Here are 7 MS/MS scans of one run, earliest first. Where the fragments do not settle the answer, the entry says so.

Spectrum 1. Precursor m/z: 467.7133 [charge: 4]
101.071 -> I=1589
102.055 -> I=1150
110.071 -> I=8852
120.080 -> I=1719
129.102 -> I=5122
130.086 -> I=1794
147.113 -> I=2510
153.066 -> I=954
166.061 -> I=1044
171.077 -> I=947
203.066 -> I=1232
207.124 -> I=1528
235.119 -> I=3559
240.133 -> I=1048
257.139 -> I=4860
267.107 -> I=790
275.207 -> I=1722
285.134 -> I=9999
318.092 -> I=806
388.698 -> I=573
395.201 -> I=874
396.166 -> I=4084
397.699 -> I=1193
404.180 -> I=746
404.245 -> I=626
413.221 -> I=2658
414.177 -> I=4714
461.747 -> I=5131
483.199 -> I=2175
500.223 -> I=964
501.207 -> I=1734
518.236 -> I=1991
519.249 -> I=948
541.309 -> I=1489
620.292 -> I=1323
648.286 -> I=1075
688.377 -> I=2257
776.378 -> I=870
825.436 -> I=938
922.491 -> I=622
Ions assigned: 147.113 (y1), 275.207 (y2), 404.245 (y3), 541.309 (y4), 688.377 (y5), 825.436 (y6), 413.221 (y6^2), 922.491 (y7), 461.747 (y7^2), 620.292 (y10^2), 285.134 (b2), 414.177 (b3), 501.207 (b4), 129.102 (y1-H2O), 130.086 (y1-NH3), 396.166 (b3-H2O), 483.199 (b4-H2O), 257.139 (a2), 203.066 (internal-SD), 207.124 (internal-PH-CO), 235.119 (internal-PH), 267.107 (internal-HE), 318.092 (internal-SDD), 395.201 (internal-HEK), 519.249 (internal-PHFH), 648.286 (internal-PHFHE), 776.378 (internal-PHFHEK), 101.071 (immonium Q), 102.055 (immonium E), 110.071 (immonium H), 120.080 (immonium F)
Leading candidate: HFESQSDDPHFHEKK
Conf.: confident

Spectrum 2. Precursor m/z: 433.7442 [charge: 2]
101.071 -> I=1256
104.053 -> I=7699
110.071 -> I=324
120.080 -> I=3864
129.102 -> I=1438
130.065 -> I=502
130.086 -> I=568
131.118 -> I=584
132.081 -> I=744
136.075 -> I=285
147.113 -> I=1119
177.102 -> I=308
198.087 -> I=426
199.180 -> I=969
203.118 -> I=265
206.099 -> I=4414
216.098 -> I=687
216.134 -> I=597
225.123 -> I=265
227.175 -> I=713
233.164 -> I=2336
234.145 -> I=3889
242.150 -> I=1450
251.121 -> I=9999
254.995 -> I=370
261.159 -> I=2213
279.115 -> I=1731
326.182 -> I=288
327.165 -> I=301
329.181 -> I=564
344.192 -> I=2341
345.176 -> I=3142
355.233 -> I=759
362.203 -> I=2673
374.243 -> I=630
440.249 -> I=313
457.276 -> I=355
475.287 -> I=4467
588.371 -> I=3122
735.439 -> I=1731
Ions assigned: 147.113 (y1), 234.145 (y2), 362.203 (y3), 475.287 (y4), 588.371 (y5), 735.439 (y6), 279.115 (b2), 129.102 (y1-H2O), 130.086 (y1-NH3), 216.134 (y2-H2O), 344.192 (y3-H2O), 345.176 (y3-NH3), 457.276 (y4-H2O), 251.121 (a2), 198.087 (internal-QS-H2O), 199.180 (internal-IL-CO), 216.098 (internal-QS), 227.175 (internal-IL), 233.164 (internal-FI-CO), 242.150 (internal-LQ), 261.159 (internal-FI), 329.181 (internal-LQS), 355.233 (internal-ILQ), 374.243 (internal-FIL), 101.071 (immonium Q), 104.053 (immonium M), 120.080 (immonium F)
Leading candidate: MFILQSK
Conf.: confident

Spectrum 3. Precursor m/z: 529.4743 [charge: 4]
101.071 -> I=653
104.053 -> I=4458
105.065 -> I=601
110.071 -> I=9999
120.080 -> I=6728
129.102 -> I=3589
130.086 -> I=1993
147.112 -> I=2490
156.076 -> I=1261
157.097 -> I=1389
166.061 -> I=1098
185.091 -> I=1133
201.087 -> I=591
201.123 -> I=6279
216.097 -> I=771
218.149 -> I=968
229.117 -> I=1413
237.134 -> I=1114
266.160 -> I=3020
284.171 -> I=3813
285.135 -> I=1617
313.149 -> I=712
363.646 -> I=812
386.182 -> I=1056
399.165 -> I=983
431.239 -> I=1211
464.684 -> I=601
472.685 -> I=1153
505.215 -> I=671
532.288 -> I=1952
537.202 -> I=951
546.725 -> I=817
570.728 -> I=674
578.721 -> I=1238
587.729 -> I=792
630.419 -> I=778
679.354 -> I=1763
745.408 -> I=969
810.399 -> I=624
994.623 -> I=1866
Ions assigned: 147.112 (y1), 284.171 (y2), 431.239 (y3), 532.288 (y4), 679.354 (y5), 810.399 (y6), 505.215 (y16^4), 185.091 (b2), 313.149 (b3), 363.646 (b6^2), 399.165 (b7^2), 472.685 (b8^2), 537.202 (b9^2), 587.729 (b10^2), 129.102 (y1-H2O), 130.086 (y1-NH3), 266.160 (y2-H2O), 578.721 (b10-H2O^2), 157.097 (a2), 216.097 (internal-SQ), 285.135 (internal-FH), 386.182 (internal-TFH), 101.071 (immonium Q), 104.053 (immonium M), 110.071 (immonium H), 120.080 (immonium F)
Leading candidate: PSQM[Oxidation]EHAM[Oxidation]ETMMFTFHK
Conf.: probable
Close rivals: PSQM[Oxidation]EHAMETM[Oxidation]MFTFHK [unlikely]
Localization is not certain.

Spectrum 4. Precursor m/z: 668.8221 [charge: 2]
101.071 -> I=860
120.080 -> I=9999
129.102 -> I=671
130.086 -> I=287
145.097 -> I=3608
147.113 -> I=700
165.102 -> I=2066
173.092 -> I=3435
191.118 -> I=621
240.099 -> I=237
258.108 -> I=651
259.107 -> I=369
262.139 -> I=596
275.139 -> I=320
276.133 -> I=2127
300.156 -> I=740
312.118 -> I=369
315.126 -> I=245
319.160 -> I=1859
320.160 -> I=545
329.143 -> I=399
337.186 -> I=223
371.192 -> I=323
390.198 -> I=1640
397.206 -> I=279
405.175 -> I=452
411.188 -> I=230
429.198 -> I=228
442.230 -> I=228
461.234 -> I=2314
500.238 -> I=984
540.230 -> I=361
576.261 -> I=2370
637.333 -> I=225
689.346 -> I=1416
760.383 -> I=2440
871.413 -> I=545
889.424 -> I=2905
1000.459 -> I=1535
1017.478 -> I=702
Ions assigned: 147.113 (y1), 262.139 (y2), 319.160 (y3), 390.198 (y4), 461.234 (y5), 576.261 (y6), 689.346 (y7), 760.383 (y8), 889.424 (y9), 1017.478 (y10), 173.092 (b2), 320.160 (b3), 129.102 (y1-H2O), 130.086 (y1-NH3), 871.413 (y9-H2O), 500.238 (y10-H2O^2), 145.097 (a2), 240.099 (internal-QE-H2O), 258.108 (internal-QE), 276.133 (internal-FQ), 300.156 (internal-ALD), 315.126 (internal-DAAG), 329.143 (internal-QEA), 371.192 (internal-ALDA), 405.175 (internal-FQE), 429.198 (internal-EALD), 442.230 (internal-QEAL), 101.071 (immonium Q), 120.080 (immonium F)
Leading candidate: TAFQEALDAAGDK
Conf.: confident

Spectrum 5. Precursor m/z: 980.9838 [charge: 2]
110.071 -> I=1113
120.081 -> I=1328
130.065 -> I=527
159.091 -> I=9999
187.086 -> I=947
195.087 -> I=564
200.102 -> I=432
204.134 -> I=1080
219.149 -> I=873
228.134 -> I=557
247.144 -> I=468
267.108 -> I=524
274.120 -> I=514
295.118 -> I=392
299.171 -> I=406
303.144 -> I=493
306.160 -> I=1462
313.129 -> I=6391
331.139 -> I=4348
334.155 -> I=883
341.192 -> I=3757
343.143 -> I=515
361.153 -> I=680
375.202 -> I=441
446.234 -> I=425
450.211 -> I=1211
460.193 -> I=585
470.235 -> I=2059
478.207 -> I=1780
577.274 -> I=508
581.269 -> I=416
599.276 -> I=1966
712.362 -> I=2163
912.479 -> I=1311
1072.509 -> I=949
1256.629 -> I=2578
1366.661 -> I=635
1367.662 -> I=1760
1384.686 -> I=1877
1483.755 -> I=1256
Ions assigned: 204.134 (y2), 341.192 (y3), 470.235 (y4), 599.276 (y5), 712.362 (y6), 912.479 (y8), 1072.509 (y9), 1256.629 (y11), 1384.686 (y12), 1483.755 (y13), 331.139 (b3), 478.207 (b4), 577.274 (b5), 581.269 (y5-H2O), 1367.662 (y12-NH3), 313.129 (b3-H2O), 460.193 (b4-H2O), 303.144 (a3), 450.211 (a4), 195.087 (internal-HG), 200.102 (internal-QA), 219.149 (internal-FV-CO), 228.134 (internal-VQ), 247.144 (internal-FV), 267.108 (internal-EH), 274.120 (internal-SW), 299.171 (internal-VQA), 306.160 (internal-WF-CO), 334.155 (internal-WF), 343.143 (internal-LC[Carbamidomethyl]S-H2O), 361.153 (internal-LC[Carbamidomethyl]S), 375.202 (internal-FVQ), 110.071 (immonium H), 120.081 (immonium F), 159.091 (immonium W)
Leading candidate: GSWFVQALC[Carbamidomethyl]SILEEHGK
Conf.: confident

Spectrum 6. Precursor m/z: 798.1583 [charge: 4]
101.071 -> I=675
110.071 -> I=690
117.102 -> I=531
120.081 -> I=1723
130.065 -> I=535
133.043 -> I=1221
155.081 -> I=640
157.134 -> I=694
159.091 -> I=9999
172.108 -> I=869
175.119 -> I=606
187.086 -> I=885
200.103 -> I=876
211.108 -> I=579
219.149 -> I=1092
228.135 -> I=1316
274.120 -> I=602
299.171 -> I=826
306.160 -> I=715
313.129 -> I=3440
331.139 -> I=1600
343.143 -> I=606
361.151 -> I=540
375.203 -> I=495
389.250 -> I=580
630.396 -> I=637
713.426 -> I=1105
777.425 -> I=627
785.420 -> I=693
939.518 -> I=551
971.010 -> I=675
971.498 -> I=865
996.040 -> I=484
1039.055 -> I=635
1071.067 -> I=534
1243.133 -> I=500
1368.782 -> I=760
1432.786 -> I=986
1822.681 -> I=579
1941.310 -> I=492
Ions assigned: 175.119 (y1), 389.250 (y3), 630.396 (y5), 777.425 (y6), 1432.786 (y12), 785.420 (y13^2), 971.010 (y16^2), 1071.067 (y18^2), 1243.133 (y21^2), 331.139 (b3), 713.426 (y6-CH4SO), 1368.782 (y12-CH4SO), 313.129 (b3-H2O), 172.108 (internal-QA-CO), 200.103 (internal-QA), 228.135 (internal-VQ), 274.120 (internal-SW), 299.171 (internal-VQA), 343.143 (internal-LC[Carbamidomethyl]S-H2O), 361.151 (internal-LC[Carbamidomethyl]S), 375.203 (internal-FVQ), 101.071 (immonium Q), 110.071 (immonium H), 120.081 (immonium F), 133.043 (immonium C(cam)), 159.091 (immonium W)
Leading candidate: GSWFVQALC[Carbamidomethyl]SILEEHGKDLEIM[Oxidation]QILTR
Conf.: probable

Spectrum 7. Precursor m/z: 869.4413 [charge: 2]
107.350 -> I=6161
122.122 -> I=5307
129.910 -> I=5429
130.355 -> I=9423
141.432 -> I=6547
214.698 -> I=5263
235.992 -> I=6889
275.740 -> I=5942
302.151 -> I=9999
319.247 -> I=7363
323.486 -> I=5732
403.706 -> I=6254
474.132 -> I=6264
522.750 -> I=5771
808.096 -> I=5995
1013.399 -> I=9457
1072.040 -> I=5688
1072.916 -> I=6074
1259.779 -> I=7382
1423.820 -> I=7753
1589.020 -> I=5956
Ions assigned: -
Leading candidate: unidentified

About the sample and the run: Sample from Homo sapiens. The proteins had been digested by trypsin. Tandem mass spectra were obtained on LTQ Orbitrap Velos by means of HCD fragmentation.